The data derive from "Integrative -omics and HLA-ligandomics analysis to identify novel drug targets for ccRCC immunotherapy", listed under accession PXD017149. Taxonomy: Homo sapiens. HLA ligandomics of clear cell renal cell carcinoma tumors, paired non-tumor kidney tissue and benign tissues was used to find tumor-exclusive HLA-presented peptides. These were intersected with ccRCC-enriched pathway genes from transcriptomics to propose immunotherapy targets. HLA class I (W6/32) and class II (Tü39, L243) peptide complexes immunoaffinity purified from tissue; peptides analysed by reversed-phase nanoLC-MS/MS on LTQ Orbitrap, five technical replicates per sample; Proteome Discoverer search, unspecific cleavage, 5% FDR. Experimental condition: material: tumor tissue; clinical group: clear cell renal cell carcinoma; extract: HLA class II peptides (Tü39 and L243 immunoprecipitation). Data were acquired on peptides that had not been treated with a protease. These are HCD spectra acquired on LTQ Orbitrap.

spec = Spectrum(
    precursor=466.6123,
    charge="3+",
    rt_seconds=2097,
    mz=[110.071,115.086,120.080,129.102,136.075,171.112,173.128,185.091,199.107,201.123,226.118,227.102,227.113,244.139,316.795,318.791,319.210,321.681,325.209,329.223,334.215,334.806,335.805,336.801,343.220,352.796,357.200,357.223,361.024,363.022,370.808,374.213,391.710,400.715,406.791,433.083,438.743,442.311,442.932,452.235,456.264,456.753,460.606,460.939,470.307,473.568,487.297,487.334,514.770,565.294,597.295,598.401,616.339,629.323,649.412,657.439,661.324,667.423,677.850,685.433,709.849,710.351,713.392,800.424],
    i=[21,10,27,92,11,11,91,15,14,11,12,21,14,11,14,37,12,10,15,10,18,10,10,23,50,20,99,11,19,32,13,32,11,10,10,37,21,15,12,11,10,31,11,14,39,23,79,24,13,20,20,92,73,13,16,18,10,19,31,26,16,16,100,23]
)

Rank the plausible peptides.
SRILKSPEIQRA
Estimated confidence: 99%

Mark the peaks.
internal-SP = 185.09, internal-PE-CO = 199.11, internal-PE = 227.10, b2-NH3 = 227.11, b2 = 244.14, b6-H2O++ = 334.22, b6++ = 343.22, y6++ = 357.20, b3 = 357.22, y3 = 374.21, y7-H2O++ = 391.71, y7++ = 400.72, a4 = 442.31, b8++ = 456.26, prec-H2O+++ = 460.61, prec-NH3+++ = 460.94, b4 = 470.31, y4 = 487.30, b5 = 598.40, y5 = 616.34, a6 = 657.44, b6-H2O = 667.42, b6 = 685.43, y6 = 713.39, y7 = 800.42

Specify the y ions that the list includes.
y3, y4, y5, y6 and y7.

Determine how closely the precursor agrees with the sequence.
We calculate m/z 466.6123, so the error is 0.0 ppm.

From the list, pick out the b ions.
b2, b3, b4, b5, b6 and b8.